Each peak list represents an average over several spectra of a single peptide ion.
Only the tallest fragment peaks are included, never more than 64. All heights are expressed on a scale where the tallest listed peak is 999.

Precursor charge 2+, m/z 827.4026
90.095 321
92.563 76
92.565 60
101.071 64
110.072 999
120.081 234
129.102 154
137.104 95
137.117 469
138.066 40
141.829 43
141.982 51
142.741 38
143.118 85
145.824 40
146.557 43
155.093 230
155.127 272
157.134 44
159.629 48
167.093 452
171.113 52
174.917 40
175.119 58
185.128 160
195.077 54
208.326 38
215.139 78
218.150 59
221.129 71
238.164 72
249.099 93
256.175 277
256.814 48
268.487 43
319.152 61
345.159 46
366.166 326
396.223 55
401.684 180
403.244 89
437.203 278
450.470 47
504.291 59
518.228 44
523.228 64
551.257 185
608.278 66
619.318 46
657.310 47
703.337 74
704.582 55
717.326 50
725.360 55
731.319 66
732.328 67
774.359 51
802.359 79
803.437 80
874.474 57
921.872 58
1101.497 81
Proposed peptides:
1. HQAE[Carbamidomethyl]AHAAID[Carbamidomethyl]TFTK: 0.25
2. HQAE[Carbamidomethyl]AHAAIDTFTK[Carbamidomethyl]: 0.25
3. HQAEAH[Carbamidomethyl]AAID[Carbamidomethyl]TFTK: 0.20
4. HQAEAH[Carbamidomethyl]AAIDTFTK[Carbamidomethyl]: 0.15
The site of the modification is ambiguous.
Taxon: Escherichia coli
Ions assigned, taking the likeliest candidate: 523.228: b4, 731.319: b6 +AH, 802.359: b7 +A, 401.684: b7++, 437.203: b8++ +A, 129.102: y1-H2O, 249.099: b2-NH3, 319.152: b3-H2O, 703.337: a6, 774.359: a7, 101.071: Imm-Q, 110.072: Imm-H, 120.081: Imm-F

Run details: The origin of the sample is Escherichia coli. Fragmentation mode: HCD.